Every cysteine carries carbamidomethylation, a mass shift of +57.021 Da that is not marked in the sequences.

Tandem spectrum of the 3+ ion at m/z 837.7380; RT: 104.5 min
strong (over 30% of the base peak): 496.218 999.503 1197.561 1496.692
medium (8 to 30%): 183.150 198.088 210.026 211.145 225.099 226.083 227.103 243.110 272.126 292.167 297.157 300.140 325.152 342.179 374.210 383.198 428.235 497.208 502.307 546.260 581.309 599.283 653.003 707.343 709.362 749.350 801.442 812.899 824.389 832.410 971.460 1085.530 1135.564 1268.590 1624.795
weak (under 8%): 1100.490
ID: QNVGDPLYKPMAPEFDQSTAFR
Certainty: secure, 99%
Elemental formula: C112H167N29O35S
Calculated mass: 2510.1900 Da
Backbone bonds with an ion: 12 of 21
Precursor neutral mass: 2510.192 Da
Ion assignments:
int. PL-CO 183.150
int. PL 211.145
b2-H2O 225.099
b2-NH3 226.083
int. PE 227.103
b2 243.110
int. VGD 272.126
int. YK 292.167
int. PMA 300.140
b3-NH3 325.152
b3 342.179
int. PLY 374.210
int. GDPL 383.198
int. KPMA 428.235
b5-H2O 496.218
b5-NH3 497.208
int. PLYK 502.307
y5 581.309
y10 2+ 599.283
b7-NH3 707.343
y6 709.362
y14 2+ 812.899
y7 824.389
y8 971.460
y17 2+ 999.503
y19 2+ 1085.530
y9 1100.490
y10 1197.561
y11 1268.590
y13 1496.692
y14 1624.795

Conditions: The digest was prepared with trypsin. Analysis was carried out on Q Exactive.